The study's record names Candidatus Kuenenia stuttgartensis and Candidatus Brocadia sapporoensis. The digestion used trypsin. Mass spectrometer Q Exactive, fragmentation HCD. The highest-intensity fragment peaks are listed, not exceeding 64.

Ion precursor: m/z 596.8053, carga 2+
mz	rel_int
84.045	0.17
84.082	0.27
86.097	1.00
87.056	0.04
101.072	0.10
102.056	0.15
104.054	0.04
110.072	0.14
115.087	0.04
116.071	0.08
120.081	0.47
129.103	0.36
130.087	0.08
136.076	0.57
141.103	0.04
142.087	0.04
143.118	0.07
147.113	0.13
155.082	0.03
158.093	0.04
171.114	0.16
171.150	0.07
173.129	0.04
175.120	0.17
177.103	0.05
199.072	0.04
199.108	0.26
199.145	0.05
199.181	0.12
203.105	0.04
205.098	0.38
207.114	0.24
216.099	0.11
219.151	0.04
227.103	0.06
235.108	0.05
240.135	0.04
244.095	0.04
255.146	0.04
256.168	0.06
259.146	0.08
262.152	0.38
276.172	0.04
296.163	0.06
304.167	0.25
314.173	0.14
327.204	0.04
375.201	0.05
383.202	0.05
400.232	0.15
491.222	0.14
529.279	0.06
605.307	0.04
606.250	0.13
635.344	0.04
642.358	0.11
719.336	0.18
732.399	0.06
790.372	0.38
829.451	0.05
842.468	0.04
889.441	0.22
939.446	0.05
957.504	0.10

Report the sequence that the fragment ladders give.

For precursor m/z 596.8053 and charge 2+: neutral mass 1191.596 Da.

y ladder, starting at 19.018 for water plus a proton, read from the C-terminus:
y1 175.120: +156.102 = R
y2 262.152: +87.032 = S
y4 491.222: +229.070 = a gap consistent with D + N
y5 606.250: +115.028 = D
y6 719.336: +113.086 = L/I
y7 790.372: +71.036 = A
y8 889.441: +99.069 = V
Gap from the last y ion to MH+: 303.16 = a gap consistent with F + R

Here is the b series, read from the N-terminus and starting from a proton (1.007):
b2 205.098: +204.091 = a gap consistent with F + G
b3 304.167: +99.069 = V

Sequence with mass gaps: [gap 204.091]VVALD[gap 229.070]SR. L is written for L/I.

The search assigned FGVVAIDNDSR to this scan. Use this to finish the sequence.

204.091 Da is FG, whose residues add up to 204.090.
229.070 Da is ND, whose residues add up to 229.070.
Total: 1191.588 Da calculated, 1191.596 Da from the precursor.

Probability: 0.99
Fragment matches:
m/z 86.097: immonium L/I
m/z 87.056: immonium N
m/z 120.081: immonium F
m/z 143.118: internal-VA-CO
m/z 158.093: y(1)-NH3
m/z 171.114: internal-VA
m/z 171.150: internal-VV-CO
m/z 175.120: y(1)
m/z 177.103: a(2)
m/z 199.145: internal-VV
m/z 205.098: b(2)
m/z 256.168: internal-GVV
m/z 262.152: y(2)
m/z 276.172: a(3)
m/z 304.167: b(3)
m/z 327.204: internal-GVVA
m/z 491.222: y(4)
m/z 606.250: y(5)
m/z 719.336: y(6)
m/z 790.372: y(7)
m/z 889.441: y(8)